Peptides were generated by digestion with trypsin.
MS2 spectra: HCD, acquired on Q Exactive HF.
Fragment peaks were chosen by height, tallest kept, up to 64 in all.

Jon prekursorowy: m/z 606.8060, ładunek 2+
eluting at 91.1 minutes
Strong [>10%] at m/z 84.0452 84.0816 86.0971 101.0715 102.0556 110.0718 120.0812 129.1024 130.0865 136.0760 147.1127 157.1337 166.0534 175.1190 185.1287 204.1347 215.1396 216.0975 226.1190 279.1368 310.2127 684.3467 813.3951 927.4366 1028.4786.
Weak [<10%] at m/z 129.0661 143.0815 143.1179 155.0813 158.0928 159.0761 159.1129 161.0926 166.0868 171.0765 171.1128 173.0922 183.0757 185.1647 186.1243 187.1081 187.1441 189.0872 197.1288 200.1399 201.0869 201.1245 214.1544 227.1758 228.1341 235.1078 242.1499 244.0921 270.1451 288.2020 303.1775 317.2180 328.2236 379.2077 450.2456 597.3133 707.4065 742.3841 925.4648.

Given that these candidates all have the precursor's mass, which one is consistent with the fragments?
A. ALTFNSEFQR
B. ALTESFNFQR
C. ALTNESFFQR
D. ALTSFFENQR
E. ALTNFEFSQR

C, ALTNESFFQR. Matched b and y ions: 6 for A, 6 for B, 9 for C, 5 for D and 6 for E.

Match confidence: confident, 99%
Matched peaks: 84.0452 = E-18 immonium; 86.0971 = L/I immonium; 101.0715 = Q immonium; 102.0556 = E immonium; 120.0812 = F immonium; 157.1337 = a2; 158.0928 = y1-17; 175.1190 = y1; 185.1287 = b2; 303.1775 = y2; 450.2456 = y3; 597.3133 = y4; 684.3467 = y5; 813.3951 = y6; 927.4366 = y7; 1028.4786 = y8